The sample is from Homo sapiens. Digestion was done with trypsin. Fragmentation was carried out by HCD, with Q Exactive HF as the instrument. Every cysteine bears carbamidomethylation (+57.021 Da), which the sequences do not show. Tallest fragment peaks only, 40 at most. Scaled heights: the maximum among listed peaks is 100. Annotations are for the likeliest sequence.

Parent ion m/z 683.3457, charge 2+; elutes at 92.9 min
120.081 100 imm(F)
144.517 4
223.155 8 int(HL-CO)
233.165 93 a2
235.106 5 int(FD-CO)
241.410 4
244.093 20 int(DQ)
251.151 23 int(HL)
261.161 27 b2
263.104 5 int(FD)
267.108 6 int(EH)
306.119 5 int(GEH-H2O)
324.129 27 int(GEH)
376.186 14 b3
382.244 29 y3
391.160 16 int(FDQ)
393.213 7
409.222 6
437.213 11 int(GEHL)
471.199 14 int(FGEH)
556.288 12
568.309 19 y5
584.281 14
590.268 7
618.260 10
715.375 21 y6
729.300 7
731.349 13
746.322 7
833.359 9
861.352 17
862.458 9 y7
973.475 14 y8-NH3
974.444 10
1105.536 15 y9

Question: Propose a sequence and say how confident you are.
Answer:
#1 LFDQFFGEHLL 0.99

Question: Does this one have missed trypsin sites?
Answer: No missed sites.

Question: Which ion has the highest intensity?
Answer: Ion imm(F) is the peak at m/z 120.081: the immonium ion of phenylalanine.